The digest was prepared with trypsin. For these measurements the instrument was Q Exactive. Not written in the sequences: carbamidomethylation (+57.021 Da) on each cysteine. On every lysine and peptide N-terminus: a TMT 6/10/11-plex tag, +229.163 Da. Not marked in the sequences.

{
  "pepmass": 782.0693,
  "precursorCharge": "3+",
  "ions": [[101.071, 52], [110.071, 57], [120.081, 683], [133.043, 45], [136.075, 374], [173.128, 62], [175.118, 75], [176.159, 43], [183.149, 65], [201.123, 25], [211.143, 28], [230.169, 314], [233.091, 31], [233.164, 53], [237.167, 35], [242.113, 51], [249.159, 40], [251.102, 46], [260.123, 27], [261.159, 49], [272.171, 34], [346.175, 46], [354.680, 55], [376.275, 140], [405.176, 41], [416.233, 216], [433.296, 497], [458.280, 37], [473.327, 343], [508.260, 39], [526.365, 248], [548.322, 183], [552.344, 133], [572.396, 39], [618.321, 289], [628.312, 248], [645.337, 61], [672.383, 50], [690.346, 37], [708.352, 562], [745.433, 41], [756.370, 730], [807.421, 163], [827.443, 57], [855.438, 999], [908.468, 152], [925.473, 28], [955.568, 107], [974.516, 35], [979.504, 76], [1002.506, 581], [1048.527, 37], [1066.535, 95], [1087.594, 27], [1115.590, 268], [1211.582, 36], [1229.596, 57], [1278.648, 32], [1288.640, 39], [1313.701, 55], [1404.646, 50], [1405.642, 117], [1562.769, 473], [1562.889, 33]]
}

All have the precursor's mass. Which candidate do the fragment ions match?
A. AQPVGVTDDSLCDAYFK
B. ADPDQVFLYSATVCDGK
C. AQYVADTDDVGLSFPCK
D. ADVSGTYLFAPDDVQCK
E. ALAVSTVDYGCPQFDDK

B: ADPDQVFLYSATVCDGK.

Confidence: very high
Peak assignments:
  855.438 b6
  756.370 b5
  120.081 imm F
  1002.506 b7
  708.352 y4
  433.296 y2
  136.075 imm Y
  230.169 cleaved tag
  1115.590 b8
  628.312 b4
  416.233 b2
  548.322 y3
  807.421 y5
  908.468 y6
  376.275 y1
  1066.535 y8
  979.504 y7
  173.128 TV-CO internal
  1229.596 y9
  827.443 a6
  354.680 y4++
  233.164 FL-CO internal
  101.071 imm Q
  242.113 SAT-H2O internal
  261.159 FL internal
  251.102 YS internal
  133.043 imm C(cam)
  690.346 y4-H2O
  1048.527 y8-H2O
  1211.582 y9-H2O
  974.516 a7
  1278.648 b9
  233.091 YS-H2O internal
  1087.594 a8
  260.123 SAT internal
  201.123 TV internal